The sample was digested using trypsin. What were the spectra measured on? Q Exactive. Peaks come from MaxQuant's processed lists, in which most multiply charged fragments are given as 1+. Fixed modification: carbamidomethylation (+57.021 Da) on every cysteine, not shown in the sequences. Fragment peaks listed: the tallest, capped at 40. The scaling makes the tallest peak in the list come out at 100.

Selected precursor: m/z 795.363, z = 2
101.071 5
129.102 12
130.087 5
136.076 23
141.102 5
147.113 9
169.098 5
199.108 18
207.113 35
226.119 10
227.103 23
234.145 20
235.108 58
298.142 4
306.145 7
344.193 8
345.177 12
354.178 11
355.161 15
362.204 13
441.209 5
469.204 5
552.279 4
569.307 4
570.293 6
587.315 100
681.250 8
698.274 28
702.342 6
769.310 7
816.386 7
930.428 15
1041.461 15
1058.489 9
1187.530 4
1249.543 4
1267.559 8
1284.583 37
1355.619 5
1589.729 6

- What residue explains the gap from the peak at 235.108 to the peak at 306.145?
  The two peaks differ by 71.037; this matches alanine (A), residue mass 71.037.

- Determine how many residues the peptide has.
  14 amino acid residues.

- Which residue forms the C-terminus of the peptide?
  Residue: lysine (K).

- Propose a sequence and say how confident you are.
  YAAPEQNNDPQQSK
Confidence: secure, 99%
Other contenders: none

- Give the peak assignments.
  147.113 is y1 +K, 234.145 is y2 +S, 362.204 is y3 +Q, 587.315 is y5 +PQ, 702.342 is y6 +D, 816.386 is y7 +N, 930.428 is y8 +N, 1058.489 is y9 +Q, 1187.530 is y10 +E, 1284.583 is y11 +P, 1355.619 is y12 +A, 235.108 is b2 +YA, 306.145 is b3 +A, 129.102 is y1-H2O, 130.087 is y1-NH3, 344.193 is y3-H2O, 345.177 is y3-NH3, 569.307 is y5-H2O, 570.293 is y5-NH3, 1041.461 is y9-NH3, 1267.559 is y11-NH3, 207.113 is a2, 1589.729 is parent, 141.102 is internal AP-CO, 169.098 is internal AP, 199.108 is internal PE-CO, 226.119 is internal PQ, 227.103 is internal PE, 298.142 is internal APE, 354.178 is internal PQQ, 355.161 is internal PEQ, 441.209 is internal PQQS, 469.204 is internal PEQN, 698.274 is internal PEQNND, 101.071 is immonium Q, 136.076 is immonium Y